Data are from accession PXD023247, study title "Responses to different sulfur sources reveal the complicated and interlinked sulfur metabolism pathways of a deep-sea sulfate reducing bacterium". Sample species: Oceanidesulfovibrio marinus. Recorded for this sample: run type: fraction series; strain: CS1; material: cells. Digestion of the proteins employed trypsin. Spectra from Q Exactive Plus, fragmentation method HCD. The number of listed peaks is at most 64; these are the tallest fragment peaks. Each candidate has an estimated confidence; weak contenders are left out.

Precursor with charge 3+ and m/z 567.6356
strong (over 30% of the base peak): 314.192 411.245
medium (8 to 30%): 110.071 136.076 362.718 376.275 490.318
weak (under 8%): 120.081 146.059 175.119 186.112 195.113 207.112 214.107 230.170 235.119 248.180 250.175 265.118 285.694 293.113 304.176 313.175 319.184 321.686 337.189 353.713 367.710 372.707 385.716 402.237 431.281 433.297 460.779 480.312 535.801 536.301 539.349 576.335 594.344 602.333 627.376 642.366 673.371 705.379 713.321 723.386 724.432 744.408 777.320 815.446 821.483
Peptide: [TMT6plex]-AATEAAAYEW[Dioxidation]K[TMT6plex]
Confidence in the match: moderate, 75%
Peaks accounted for: 376.28 (y1) | 594.34 (y2) | 723.39 (y3) | 602.33 (b4) | 673.37 (b5) | 744.41 (b6) | 815.45 (b7) | 576.34 (y2-18) | 705.38 (y3-18) | 136.08 (immonium Y) | 230.17 (intact tag)